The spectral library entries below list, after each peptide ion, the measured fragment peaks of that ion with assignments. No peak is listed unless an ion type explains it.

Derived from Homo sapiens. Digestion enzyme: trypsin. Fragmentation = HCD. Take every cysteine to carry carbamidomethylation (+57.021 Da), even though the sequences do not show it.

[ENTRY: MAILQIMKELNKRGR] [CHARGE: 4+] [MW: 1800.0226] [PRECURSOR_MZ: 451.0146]
M/Z Int. ion
101.071 162 imm Q
104.053 1000 imm M
157.133 589 internal-AI-CO
175.090 473 a2
175.119 97 y1
185.128 290 internal-AI
199.180 240 internal-IL-CO
203.086 204 b2
214.155 36 internal-LQ-CO
227.175 88 internal-IL
232.140 33 y2
242.150 276 internal-LQ
298.213 37 internal-AIL
355.233 116 internal-ILQ
372.233 129 y6++
427.749 40 y7-H2O++
436.755 146 y7++
458.268 90 y11+++
492.291 33 y8-NH3++
495.962 346 y12+++
500.804 380 y8++
533.655 78 y13+++
557.333 93 y14+++
557.671 107 y14+++ isotope
557.811 107 y9-NH3++
566.324 755 y9++
614.353 118 y10-NH3++
622.866 874 y10++
677.890 35 y11-H2O++
678.383 316 y11-NH3++
686.895 776 y11++
734.919 80 y12-NH3++
743.436 624 y12++
Confidence: 0.99

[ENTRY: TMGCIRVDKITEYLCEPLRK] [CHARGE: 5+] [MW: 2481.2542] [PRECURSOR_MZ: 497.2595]
M/Z Int. ion
102.055 249 imm E
104.053 227 imm M
129.102 329 y1-H2O
133.043 360 imm C(cam)
136.076 350 imm Y
203.103 80 internal-TE-CO
205.100 737 a2
218.059 102 internal-GC
231.097 148 internal-TE
233.095 131 b2
257.179 398 y4++
303.213 64 y2
312.695 84 y5-H2O++
394.159 103 internal-TEY
401.715 122 y6++
416.295 114 y3
513.351 1000 y4
539.791 165 y8++
604.311 82 y9++
642.393 263 y5
654.835 382 y10++
711.377 113 y11++
750.730 178 y18+++
785.399 59 y6-NH3
802.423 425 y6
915.517 120 y7
1078.571 62 y8
Confidence: 0.99

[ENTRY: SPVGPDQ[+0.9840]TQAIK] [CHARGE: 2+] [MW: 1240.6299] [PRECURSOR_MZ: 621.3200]
M/Z Int. ion
129.102 81 y1-H2O
130.087 59 y1-NH3
147.113 99 y1
157.097 317 a2
169.134 114 internal-PV-CO
185.092 413 b2
197.129 72 internal-PV
213.087 13 internal-PD
254.150 18 internal-PVG
260.197 32 y2
266.150 181 b3-H2O
284.160 209 b3
313.186 31 a4
323.170 37 b4-H2O
331.233 42 y3
341.182 182 b4
342.130 32 internal-PDQ[+0.9840]
451.235 137 y8++
459.290 31 y4
479.744 79 y9++
529.282 35 y10++
560.343 69 y5
577.806 207 y11++
612.318 33 precursor-H2O++
642.272 19 internal-PDQ[+0.9840]TQA
689.383 89 y6
804.408 43 y7
901.462 468 y8
940.477 27 y9-H2O
958.484 1000 y9
964.437 15 b10-H2O
982.441 64 b10
1057.553 262 y10
Confidence: 0.99

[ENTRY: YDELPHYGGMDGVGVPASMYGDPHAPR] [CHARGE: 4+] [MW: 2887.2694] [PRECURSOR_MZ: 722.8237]
M/Z Int. ion
235.118 108 internal-PH
238.118 53 internal-PAS-H2O
245.077 75 internal-DE
251.102 66 a2
256.128 187 internal-PAS
272.172 311 y2
279.097 152 b2
289.163 299 y5++
336.118 54 internal-YGD
343.208 145 y3
387.168 66 internal-PASM
408.138 109 b3
433.535 90 y12+++
456.719 64 y8++
480.264 58 y4
522.237 102 y9++
550.232 44 internal-PASMY
565.754 126 y10++
577.319 1000 y5
601.273 81 y11++
640.795 58 y12-H2O++
649.799 667 y12++
692.345 59 y6
749.366 249 y7
755.338 50 b6
912.429 261 y8
918.402 48 b7
1043.471 94 y9
1130.505 199 y10
1201.532 99 y11
1278.513 48 b11
1298.592 144 y12
1335.532 164 b12
1491.619 180 b14
1590.692 78 b15
Confidence: 0.99

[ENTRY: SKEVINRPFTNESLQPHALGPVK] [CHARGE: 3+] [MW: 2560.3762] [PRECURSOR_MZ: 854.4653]
M/Z Int. ion
129.102 1000 y1-H2O
130.086 80 y1-NH3
147.112 144 y1
198.124 90 b2-H2O
216.134 426 b2
228.134 77 internal-IN
235.119 63 internal-PH
327.165 99 b3-H2O
343.235 73 y3
345.176 243 b3
400.255 219 y4
409.747 182 y8++
444.245 150 b4
513.339 134 y5
557.330 70 b5
584.374 142 y6
708.361 121 b12++
721.439 90 y7
743.371 83 b13-NH3++
751.881 174 b13++
799.918 76 b14-NH3++
808.429 98 b14++
818.486 809 y8
848.793 151 precursor-NH3+++
872.452 144 b15++
872.953 234 b15++ isotope
946.542 100 y9
1003.025 163 y18++
1025.031 63 b18++
1059.582 309 y19++
1109.109 265 y20++
1109.608 449 y20++ isotope
1146.657 73 y11
1164.627 77 y21-H2O++
1165.113 136 y21-NH3++
1173.631 525 y21++
1743.910 87 b15
Confidence: 0.99